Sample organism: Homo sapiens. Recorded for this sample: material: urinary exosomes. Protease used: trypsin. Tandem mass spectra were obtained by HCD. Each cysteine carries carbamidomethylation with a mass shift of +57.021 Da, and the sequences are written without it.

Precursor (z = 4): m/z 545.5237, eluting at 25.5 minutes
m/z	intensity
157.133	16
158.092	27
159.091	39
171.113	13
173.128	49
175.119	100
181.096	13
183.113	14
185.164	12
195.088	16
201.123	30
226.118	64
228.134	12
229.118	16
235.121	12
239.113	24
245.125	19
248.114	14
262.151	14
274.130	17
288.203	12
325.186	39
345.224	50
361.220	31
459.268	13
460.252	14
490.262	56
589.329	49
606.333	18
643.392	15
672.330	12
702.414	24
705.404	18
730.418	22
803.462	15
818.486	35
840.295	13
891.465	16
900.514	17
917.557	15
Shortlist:
1. LATHPSCNN[Deamidated]EHVIVFNGIR - 45%
2. LATHPSCN[Deamidated]NEHVIVFNGIR - 40%
3. LATHPSCNNEHVIVFNGIR isolated at M+1 - 5%
Protein's organism: Homo sapiens
Measured neutral mass: 2178.066 Da
Marked peaks (first sequence): y1 175.119, y2 288.203, y3 345.224, y4 459.268, y5 606.333, y6 705.404, y7 818.486, y8 917.557, y1-NH3 158.092, a2 157.133